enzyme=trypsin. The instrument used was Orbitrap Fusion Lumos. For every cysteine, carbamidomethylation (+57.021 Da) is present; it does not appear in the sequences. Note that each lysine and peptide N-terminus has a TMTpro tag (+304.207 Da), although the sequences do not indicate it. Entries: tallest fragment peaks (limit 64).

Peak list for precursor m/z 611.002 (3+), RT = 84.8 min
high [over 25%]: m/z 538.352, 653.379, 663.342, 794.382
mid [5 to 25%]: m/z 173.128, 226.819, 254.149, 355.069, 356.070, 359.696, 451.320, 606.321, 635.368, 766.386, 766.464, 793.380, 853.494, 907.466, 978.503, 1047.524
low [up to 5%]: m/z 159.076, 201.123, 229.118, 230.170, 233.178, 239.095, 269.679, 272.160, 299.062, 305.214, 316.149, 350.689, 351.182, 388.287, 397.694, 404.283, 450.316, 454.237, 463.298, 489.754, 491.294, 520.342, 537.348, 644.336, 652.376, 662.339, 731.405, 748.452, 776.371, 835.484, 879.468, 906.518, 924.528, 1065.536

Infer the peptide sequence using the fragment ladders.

The precursor ion (m/z 611.002, charge 3+) has a neutral mass of 1829.984 Da.

Starting from water plus a proton (19.018), the y series reads from the C-terminus:
y1 451.320: +432.302 = K(+304.21)
y2 538.352: +87.032 = S
y3 653.379: +115.027 = D
y4 766.464: +113.085 = L/I
y5 853.494: +87.030 = S
y6 924.528: +71.034 = A
From the final y ion to the full peptide (MH+): 906.46 = a stretch that the mass alone does not identify

b series, N-terminal end first, starting from the mass of a proton (1.007):
b1 491.294: +490.287 = W with the terminal +304.21
b2 606.321: +115.027 = D
b3 663.342: +57.021 = G
b4 794.382: +131.040 = M
b5 907.466: +113.084 = L/I
b6 978.503: +71.037 = A
b7 1065.536: +87.033 = S

The matching peptide is WDGMLASLDSK; 1829.984 Da is its calculated mass. The steps do not tell L from I, so the letters chosen there are not shown by the ladders.

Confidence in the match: 0.99
Assigned peaks: 451.320 -> y1, 538.352 -> y2, 269.679 -> y2++, 653.379 -> y3, 766.464 -> y4, 853.494 -> y5, 924.528 -> y6, 491.294 -> b1, 606.321 -> b2, 663.342 -> b3, 794.382 -> b4, 907.466 -> b5, 978.503 -> b6, 1065.536 -> b7, 520.342 -> y2-H2O, 635.368 -> y3-H2O, 748.452 -> y4-H2O, 835.484 -> y5-H2O, 906.518 -> y6-H2O, 662.339 -> y10-NH3++, 776.371 -> b4-H2O, 1047.524 -> b7-H2O, 463.298 -> a1, 766.386 -> a4, 879.468 -> a5, 159.076 -> int(AS), 173.128 -> int(SL-CO), 201.123 -> int(SL), 229.118 -> int(LD), 254.149 -> int(LAS-H2O), 272.160 -> int(LAS), 316.149 -> int(SLD), 305.214 -> cleaved tag